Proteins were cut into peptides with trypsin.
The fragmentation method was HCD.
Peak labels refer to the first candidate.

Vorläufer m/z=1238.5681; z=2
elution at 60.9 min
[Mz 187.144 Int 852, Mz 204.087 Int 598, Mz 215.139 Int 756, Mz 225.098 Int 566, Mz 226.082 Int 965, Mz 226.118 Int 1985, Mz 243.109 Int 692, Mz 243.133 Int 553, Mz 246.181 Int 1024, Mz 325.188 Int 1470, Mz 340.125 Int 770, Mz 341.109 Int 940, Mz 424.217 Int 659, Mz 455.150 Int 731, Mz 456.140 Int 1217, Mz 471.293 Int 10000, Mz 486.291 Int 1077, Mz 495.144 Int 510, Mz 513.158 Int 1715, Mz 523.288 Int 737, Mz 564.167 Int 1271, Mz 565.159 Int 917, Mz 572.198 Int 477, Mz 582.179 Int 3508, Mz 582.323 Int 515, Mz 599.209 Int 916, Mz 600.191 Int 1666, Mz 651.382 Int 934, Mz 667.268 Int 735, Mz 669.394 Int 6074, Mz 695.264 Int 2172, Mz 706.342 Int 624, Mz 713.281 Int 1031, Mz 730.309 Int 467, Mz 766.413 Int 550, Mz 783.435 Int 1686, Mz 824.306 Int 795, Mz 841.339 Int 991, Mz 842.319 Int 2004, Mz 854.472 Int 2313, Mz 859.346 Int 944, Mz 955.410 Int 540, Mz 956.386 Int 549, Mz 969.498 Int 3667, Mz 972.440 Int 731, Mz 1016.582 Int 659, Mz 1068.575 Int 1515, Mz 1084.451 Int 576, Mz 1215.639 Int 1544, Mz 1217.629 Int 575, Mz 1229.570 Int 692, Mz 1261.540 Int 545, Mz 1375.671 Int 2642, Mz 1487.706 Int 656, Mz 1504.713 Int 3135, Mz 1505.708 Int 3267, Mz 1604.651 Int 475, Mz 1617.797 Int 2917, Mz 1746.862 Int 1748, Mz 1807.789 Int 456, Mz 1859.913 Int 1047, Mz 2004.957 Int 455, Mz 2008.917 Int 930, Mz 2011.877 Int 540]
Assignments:
ion	m/z
int. LE-CO	215.14
b_2-H2O	225.10
b_2-NH3	226.08
int. PQ	226.12
b_2	243.11
int. LE	243.13
y_2	246.18
int. PQV	325.19
b_3-H2O	340.13
b_3-NH3	341.11
int. PTPQ	424.22
b_4-H2O	455.15
b_4-NH3	456.14
y_4	471.29
b_5-NH3	513.16
int. PTPQV	523.29
b_6-H2O	599.21
b_6-NH3	600.19
y_6-H2O	651.38
y_6	669.39
b_7-NH3	713.28
b_7	730.31
y_7-NH3	766.41
y_7	783.44
b_8-H2O	841.34
b_8-NH3	842.32
y_8	854.47
b_8	859.35
b_9-NH3	955.41
y_9	969.50
b_9	972.44
y_10	1068.58
b_10-NH3	1084.45
y_11	1215.64
parent-H2O(2+)	1229.57
y_12	1375.67
y_13-NH3	1487.71
y_13	1504.71
y_13 isotope	1505.71
b_14-H2O	1604.65
y_14	1617.80
y_15	1746.86
y_16	1859.91
Candidate: QNDDGSLELEC(cam)FVDANPTPQVK
Reliability: 0.99
Elemental formula: C104H162N28O40S; Calculated mass: 2475.1224 Da; Precursor mass error: -0.3 ppm; Explained intensity: 79%; Backbone bonds with an ion: 14 of 21; Neutral mass: 2475.122 Da